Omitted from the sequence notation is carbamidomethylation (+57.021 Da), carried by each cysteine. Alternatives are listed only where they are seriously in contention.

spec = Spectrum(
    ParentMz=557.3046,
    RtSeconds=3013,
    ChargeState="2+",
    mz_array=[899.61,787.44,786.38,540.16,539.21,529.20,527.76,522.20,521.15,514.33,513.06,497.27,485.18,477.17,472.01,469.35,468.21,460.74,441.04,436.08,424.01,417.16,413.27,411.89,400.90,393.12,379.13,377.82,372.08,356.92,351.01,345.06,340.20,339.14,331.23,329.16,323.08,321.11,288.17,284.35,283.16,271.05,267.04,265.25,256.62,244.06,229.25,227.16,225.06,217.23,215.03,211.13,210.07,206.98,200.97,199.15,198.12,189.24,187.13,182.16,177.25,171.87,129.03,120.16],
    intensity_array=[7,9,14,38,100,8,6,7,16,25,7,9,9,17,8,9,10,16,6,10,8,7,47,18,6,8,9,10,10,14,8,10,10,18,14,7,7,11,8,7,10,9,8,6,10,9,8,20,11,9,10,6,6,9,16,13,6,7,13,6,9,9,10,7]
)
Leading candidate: TILSNAPAGNR
Conf.: fairly high, 90%
Calculated monoisotopic mass: 1112.5938 Da
Error: +0.7 ppm
Intensity explained: 14%
Neutral mass: 1112.595 Da
Residues the ladder does not order: T1-I2, S4-N5, A8-R11
Labelled peaks: 187.13 (a2+); 198.12 (b2-NH3+); 215.03 (b2+); 329.16 (y3-NH3+); 417.16 (y4+); 497.27 (y5-NH3+); 514.33 (y5+); 529.20 (b5+); 786.38 (y8+); 787.44 (y8+ isotope); 899.61 (y9+)

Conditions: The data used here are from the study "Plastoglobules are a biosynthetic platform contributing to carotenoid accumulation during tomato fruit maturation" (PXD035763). The sample material stems from Solanum lycopersicum. The proteins underwent trypsin digestion. Recorded on Orbitrap Exploris 480. Expect fragment mass errors of up to 0.5 m/z.